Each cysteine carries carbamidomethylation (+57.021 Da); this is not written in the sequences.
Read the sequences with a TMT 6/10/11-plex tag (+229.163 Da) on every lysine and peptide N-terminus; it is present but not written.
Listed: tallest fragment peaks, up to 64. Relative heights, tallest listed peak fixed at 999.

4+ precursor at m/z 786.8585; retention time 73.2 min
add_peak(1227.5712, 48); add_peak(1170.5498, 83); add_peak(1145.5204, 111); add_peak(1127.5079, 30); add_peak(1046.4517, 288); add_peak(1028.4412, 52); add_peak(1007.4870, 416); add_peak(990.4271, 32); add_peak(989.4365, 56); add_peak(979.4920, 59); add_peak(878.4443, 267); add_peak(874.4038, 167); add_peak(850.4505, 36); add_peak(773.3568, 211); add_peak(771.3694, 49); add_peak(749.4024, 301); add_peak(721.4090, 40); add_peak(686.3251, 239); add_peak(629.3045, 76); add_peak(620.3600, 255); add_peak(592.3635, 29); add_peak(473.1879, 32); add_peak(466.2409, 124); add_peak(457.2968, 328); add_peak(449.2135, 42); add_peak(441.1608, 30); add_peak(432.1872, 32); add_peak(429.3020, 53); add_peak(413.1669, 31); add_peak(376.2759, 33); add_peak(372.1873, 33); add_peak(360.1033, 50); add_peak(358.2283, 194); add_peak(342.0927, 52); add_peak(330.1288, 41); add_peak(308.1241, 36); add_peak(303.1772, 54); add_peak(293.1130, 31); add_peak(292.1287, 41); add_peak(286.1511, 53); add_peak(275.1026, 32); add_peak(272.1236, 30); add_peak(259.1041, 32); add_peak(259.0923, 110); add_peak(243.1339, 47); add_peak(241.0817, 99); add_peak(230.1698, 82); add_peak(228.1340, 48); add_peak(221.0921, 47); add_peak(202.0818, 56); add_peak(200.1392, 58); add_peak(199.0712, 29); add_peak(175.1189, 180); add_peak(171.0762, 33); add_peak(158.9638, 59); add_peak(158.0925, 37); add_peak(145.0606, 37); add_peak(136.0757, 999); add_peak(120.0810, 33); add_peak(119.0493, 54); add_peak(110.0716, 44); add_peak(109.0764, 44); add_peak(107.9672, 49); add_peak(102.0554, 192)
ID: QVYEEEYGSNLEDDVVGDTSGYYQR (prob. 99%)
Modifications: only the fixed ones
Elemental formula: C133[13C]4H199N32[15N]O52
Monoisotopic mass: 3143.4046 Da
Precursor error: +0.1 ppm
Bonds covered: 18 of 24
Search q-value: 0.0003
Taxon: Mus musculus
Residues the ladder does not order: S9-V15
Peak assignments: 102.0554 (imm. E), 136.0757 (imm. Y), 145.0606 (GS internal), 158.0925 (y1-NH3), 175.1189 (y1), 200.1392 (NL-CO internal), 202.0818 (SN internal), 221.0921 (YG internal), 228.1340 (NL internal), 230.1698 (whole tag), 241.0817 (EE-H2O internal), 243.1339 (LE internal), 259.0923 (EE internal), 259.1041 (GSN internal), 272.1236 (VGD internal), 275.1026 (YE-H2O internal), 286.1511 (y2-NH3), 292.1287 (YQ internal), 293.1130 (YE internal), 303.1772 (y2), 308.1241 (YGS internal), 330.1288 (DDV internal), 342.0927 (EDD-H2O internal), 358.2283 (b1), 360.1033 (EDD internal), 372.1873 (GSNL internal), 429.3020 (a2), 449.2135 (y3-NH3), 457.2968 (b2), 466.2409 (y3), 473.1879 (LEDD internal), 592.3635 (a3), 620.3600 (b3), 629.3045 (y4), 686.3251 (y5), 721.4090 (a4), 749.4024 (b4), 773.3568 (y6), 850.4505 (a5), 874.4038 (y7), 878.4443 (b5), 979.4920 (a6), 989.4365 (y8), 1007.4870 (b6), 1028.4412 (y9-H2O), 1046.4517 (y9), 1127.5079 (y10-H2O), 1145.5204 (y10), 1170.5498 (b7), 1227.5712 (b8)

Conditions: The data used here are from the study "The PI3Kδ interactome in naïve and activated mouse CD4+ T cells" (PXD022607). Organism: Mus musculus. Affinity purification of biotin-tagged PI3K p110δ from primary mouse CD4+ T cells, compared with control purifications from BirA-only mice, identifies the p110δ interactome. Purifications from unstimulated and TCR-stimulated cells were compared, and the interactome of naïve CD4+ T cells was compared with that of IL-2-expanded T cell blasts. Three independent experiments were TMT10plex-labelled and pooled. The sample: material: CD4+ T cell blasts; extract: streptavidin affinity purification; mixed: p110δ-AviTag vs control pull-down, unstimulated vs TCR-stimulated. Cleavage enzyme: trypsin. Setup: Q Exactive Plus, HCD.